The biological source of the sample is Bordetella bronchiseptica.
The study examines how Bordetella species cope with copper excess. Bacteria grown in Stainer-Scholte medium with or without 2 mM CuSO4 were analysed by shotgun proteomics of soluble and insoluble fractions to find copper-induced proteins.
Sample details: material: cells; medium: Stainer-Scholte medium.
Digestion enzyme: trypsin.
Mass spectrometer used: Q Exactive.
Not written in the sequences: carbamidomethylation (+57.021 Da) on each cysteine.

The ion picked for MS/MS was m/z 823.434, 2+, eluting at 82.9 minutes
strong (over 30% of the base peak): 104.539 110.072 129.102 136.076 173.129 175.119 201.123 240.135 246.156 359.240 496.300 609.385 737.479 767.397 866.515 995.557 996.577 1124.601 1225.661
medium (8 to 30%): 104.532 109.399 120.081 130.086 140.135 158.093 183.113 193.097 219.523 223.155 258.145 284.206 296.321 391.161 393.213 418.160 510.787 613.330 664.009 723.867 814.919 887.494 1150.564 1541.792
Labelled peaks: 175.119 is y1 +R, 246.156 is y2 +A, 359.240 is y3 +I, 496.300 is y4 +H, 609.385 is y5 +I, 737.479 is y6 +K, 866.515 is y7 +E, 995.557 is y8 +E, 1124.601 is y9 +E, 1225.661 is y10 +T, 613.330 is y10++, 201.123 is b2 +LS, 258.145 is b3 +G, 1150.564 is b10, 158.093 is y1-NH3, 183.113 is b2-H2O, 240.135 is b3-H2O, 173.129 is a2, 814.919 is precursor-NH3++, 110.072 is Imm-H, 136.076 is Imm-Y
Top candidate: LSGYTEEEKIHIAR (high, 99%)
Elemental formula: C72H116N20O24
Theoretical neutral mass: 1644.8471 Da
Cleavages seen: 12 of 13
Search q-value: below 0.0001
Protein: Lon protease (lon_2, A0ABR4R9Y2)
Neutral mass: 1644.853 Da